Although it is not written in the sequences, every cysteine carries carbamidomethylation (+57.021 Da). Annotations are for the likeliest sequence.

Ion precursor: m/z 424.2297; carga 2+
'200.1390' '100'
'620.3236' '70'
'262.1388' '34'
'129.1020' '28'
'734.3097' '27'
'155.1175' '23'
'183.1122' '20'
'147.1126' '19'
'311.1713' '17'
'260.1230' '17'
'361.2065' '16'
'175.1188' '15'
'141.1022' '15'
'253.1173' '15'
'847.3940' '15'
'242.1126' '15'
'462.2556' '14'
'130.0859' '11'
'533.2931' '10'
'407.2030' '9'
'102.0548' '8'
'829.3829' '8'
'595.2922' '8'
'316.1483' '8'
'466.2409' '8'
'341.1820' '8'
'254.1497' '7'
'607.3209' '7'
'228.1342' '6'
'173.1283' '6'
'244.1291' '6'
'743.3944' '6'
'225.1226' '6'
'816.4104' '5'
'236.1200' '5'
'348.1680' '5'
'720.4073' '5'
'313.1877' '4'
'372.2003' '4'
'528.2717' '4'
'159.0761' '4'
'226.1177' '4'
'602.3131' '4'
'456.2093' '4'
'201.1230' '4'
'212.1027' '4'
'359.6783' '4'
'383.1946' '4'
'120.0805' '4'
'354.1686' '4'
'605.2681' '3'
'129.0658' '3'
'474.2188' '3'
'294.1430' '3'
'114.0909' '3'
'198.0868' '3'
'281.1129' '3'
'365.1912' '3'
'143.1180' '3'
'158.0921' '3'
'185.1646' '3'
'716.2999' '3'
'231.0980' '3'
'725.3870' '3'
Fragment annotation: y1 +K (147.1126), y2 +D (262.1388), y3 +V (361.2065), y4 +T (462.2556), y5 +A (533.2931), y6 +S (620.3236), b2 +NI (228.1342), y1-H2O (129.1020), y1-NH3 (130.0859), y2-H2O (244.1291), y6-H2O (602.3131), a2 (200.1390), int(SA) (159.0761), int(IS-CO) (173.1283), int(IS-H2O) (183.1122), int(IS) (201.1230), int(SAT-H2O) (242.1126), int(SAT) (260.1230), int(TVD) (316.1483)
Leading candidate: NISATVDK, secure, 99%
PTMs: none | Formula: C35H62N10O14 | Theoretical neutral mass: 846.4447 Da | Explained intensity: 56% | Bond coverage: 6 of 7 | Order not shown by the fragments: N1-I2

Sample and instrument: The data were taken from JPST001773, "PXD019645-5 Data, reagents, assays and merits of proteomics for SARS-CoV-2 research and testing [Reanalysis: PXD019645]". Digestion enzyme: trypsin. The spectra were recorded on Orbitrap Fusion Lumos.